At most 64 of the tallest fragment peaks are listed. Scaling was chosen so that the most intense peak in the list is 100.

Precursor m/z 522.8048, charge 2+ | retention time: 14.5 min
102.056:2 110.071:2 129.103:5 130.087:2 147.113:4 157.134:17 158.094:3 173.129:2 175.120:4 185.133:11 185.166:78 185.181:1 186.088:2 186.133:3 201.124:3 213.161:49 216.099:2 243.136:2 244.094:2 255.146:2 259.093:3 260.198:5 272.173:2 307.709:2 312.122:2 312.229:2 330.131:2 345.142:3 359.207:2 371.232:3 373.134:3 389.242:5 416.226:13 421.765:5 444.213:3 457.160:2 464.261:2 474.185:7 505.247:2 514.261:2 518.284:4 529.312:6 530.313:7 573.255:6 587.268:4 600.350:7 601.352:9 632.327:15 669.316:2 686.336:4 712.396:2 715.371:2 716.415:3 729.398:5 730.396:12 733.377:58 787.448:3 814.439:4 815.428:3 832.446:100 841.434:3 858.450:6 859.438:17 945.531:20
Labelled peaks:
* 102.056 = imm E
* 129.103 = y(1)-H2O
* 130.087 = y(1)-NH3
* 147.113 = y(1)
* 173.129 = internal VT-CO
* 185.166 = a(2)
* 201.124 = internal VT
* 213.161 = b(2)
* 216.099 = internal TN
* 243.136 = internal EL
* 244.094 = internal NE
* 259.093 = internal EE
* 260.198 = y(2)
* 312.229 = b(3)
* 345.142 = internal TNE
* 371.232 = y(3)-H2O
* 389.242 = y(3)
* 444.213 = internal VTNE
* 464.261 = y(8)-H2O++
* 474.185 = internal TNEE
* 518.284 = y(4)
* 632.327 = y(5)
* 715.371 = y(6)-H2O
* 733.377 = y(6)
* 814.439 = y(7)-H2O
* 832.446 = y(7)
* 945.531 = y(8)
Peptide matches:
* VLVTNEELK: confident
Organism: Acididesulfobacillus acetoxydans | Neutral mass: 1043.595 Da

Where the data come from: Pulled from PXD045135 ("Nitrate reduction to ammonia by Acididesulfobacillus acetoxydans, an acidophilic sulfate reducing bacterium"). The sample analysed here came from Acididesulfobacillus acetoxydans. The sample: strain: DSM 29876; material: cells; medium: anoxic basal medium with glycerol and yeast extract; time: mid-exponential phase; treatment: nitrate as electron acceptor (20 mM nitrate). Digested with trypsin. Precursors were fragmented using HCD; instrument: Orbitrap Exploris 480.